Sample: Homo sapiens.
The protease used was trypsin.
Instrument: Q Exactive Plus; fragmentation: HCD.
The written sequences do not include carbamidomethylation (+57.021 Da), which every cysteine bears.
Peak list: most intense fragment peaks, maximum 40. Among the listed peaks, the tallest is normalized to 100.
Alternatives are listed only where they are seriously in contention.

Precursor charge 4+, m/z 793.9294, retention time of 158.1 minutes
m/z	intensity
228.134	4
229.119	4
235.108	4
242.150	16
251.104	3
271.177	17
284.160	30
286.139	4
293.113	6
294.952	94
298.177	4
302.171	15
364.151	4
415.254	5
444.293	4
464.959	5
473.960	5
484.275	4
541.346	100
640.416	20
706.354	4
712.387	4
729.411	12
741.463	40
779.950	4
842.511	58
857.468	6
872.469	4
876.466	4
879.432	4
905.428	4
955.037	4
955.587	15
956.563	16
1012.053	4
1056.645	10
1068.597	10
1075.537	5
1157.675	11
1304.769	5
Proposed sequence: STLLSNLAGVYSEVAAYEFTTLTTVPGVIR
Reliability: good
Mods: none; Theoretical neutral mass: 3171.6703 Da; Cleavages seen: 13 of 29; Protein match: Developmentally-regulated GTP-binding protein 1 (DRG1, Q9Y295); Organism: Homo sapiens
What each peak is: 541.35 [y5]; 842.51 [y8]; 741.46 [y7]; 284.16 [b3-H2O]; 640.42 [y6]; 271.18 [y5++]; 242.15 [LAG internal]; 955.59 [y9]; 302.17 [b3]; 729.41 [b7]; 1157.68 [y11]; 1056.65 [y10]; 857.47 [b9]; 293.11 [YE internal]; 1304.77 [y12]; 415.25 [b4]; 712.39 [b7-NH3]; 229.12 [EV internal]; 364.15 [AYE internal]; 484.28 [b5-H2O]; 235.11 [AY internal]; 298.18 [TVP internal]; 228.13 [NL internal]; 444.29 [y4]; 251.10 [YS internal]